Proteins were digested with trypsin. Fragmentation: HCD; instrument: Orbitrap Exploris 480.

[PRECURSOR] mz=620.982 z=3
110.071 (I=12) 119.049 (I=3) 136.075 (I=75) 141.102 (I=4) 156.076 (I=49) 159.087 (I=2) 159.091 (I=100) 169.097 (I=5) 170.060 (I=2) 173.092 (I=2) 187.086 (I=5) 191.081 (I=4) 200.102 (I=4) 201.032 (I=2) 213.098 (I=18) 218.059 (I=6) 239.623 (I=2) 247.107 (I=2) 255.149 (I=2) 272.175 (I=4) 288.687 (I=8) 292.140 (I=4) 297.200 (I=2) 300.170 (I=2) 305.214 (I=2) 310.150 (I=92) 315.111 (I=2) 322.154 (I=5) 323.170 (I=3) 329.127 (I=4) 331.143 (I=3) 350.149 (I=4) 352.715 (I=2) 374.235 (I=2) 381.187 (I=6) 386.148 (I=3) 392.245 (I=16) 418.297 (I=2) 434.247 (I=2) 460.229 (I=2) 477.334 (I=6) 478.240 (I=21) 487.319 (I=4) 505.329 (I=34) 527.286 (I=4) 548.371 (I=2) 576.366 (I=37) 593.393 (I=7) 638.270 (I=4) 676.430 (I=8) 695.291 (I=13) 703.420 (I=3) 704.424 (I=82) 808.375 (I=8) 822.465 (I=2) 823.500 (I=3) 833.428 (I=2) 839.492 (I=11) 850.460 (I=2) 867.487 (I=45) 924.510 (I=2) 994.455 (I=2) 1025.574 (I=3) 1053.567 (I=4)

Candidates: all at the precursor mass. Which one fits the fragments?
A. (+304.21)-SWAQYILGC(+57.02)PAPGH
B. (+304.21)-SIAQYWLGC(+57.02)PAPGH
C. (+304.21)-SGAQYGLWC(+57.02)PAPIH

Answer: B
Matched ions (b and y): 11 for A, 16 for B and 2 for C.

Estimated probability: 0.99
Peak identities: [(110.071, "imm. H"), (136.075, "imm. Y"), (141.102, "PA-28 internal"), (156.076, "y1"), (159.091, "imm. W"), (169.097, "PA internal"), (200.102, "AQ internal"), (213.098, "y2"), (218.059, "GC(+57.02) internal"), (239.623, "y5^2"), (272.175, "WL-28 internal"), (292.140, "y3-18"), (300.170, "WL internal"), (305.214, "whole tag"), (310.150, "y3"), (315.111, "GC(+57.02)P internal"), (322.154, "YW-28 internal"), (323.170, "PAPG internal"), (329.127, "C(+57.02)PA internal"), (331.143, "LGC(+57.02) internal"), (350.149, "YW internal"), (381.187, "y4"), (386.148, "GC(+57.02)PA internal"), (392.245, "b1"), (477.334, "a2"), (478.240, "y5"), (487.319, "b2-18"), (505.329, "b2"), (548.371, "a3"), (576.366, "b3"), (638.270, "y6"), (676.430, "a4"), (695.291, "y7"), (704.424, "b4"), (808.375, "y8"), (839.492, "a5"), (850.460, "b5-17"), (867.487, "b5"), (994.455, "y9"), (1025.574, "a6"), (1053.567, "b6")]